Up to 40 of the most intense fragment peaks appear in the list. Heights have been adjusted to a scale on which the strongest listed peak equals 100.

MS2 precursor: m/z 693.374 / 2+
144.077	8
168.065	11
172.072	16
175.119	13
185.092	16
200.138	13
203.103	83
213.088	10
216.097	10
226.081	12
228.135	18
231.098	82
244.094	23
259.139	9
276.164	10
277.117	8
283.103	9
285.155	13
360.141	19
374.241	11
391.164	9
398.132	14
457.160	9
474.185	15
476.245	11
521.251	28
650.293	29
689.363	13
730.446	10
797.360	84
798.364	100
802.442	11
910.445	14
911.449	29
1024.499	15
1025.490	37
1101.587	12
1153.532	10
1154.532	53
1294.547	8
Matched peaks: {"476.245": "y4", "689.363": "y6", "802.442": "y7", "1101.587": "y10", "172.072": "b2", "285.155": "b3", "144.077": "a2"}
Putative peptide: NGLGEIINVTNNK 90%
Modifications: none | Formula: C58H100N18O21 | Monoisotopic mass: 1384.7310 Da | Explained intensity: 9% | Bond coverage: 5 of 12 | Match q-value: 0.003 | Precursor neutral mass: 1384.733 Da | Stretches of unproven order: N1-G2, G4-I6, N8-V9, T10-K13

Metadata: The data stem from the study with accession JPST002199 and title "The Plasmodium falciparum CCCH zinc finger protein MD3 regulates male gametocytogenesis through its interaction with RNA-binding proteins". Digestion was done with trypsin. These are HCD spectra.